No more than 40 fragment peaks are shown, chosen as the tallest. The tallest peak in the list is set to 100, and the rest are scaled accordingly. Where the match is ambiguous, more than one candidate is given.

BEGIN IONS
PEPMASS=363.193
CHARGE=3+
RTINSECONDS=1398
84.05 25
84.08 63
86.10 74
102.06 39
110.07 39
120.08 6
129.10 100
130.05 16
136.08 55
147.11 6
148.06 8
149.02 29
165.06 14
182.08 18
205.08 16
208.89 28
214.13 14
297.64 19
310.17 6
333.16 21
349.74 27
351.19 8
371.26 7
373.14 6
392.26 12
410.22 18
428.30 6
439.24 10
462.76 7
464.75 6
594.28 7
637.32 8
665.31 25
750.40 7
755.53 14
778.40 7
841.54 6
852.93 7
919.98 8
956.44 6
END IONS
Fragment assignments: y1 +Y = 182.08, b2 +GR = 214.13, b3 +H = 351.19, b5 +EN = 594.28, b5²⁺ = 297.64, b6 +A = 665.31, b6²⁺ = 333.16, b7 +I = 778.40, a6 = 637.32, a7 = 750.40, E-H2O immonium = 84.05, K-NH3 immonium = 84.08, L/I immonium = 86.10, E immonium = 102.06, H immonium = 110.07, Y immonium = 136.08
Rank 1: GRHENAIKY
Estimated confidence: 0.99
PTMs: none
Molecular formula: C47H74N16O14
Matched intensity: 54%
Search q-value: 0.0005
Protein: Calpain-1 catalytic subunit (CAPN1, P07384)
Location: 29-37
Protein's organism: Homo sapiens

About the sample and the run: Species sampled: Homo sapiens. Conditions of this sample: material: ovarian tumor tissue; clinical group: high-grade serous ovarian carcinoma; extract: MHC class I immunoprecipitated peptides (W6/32). Note that the peptides were measured with no protease digestion. Mass spectrometer: Q Exactive HF.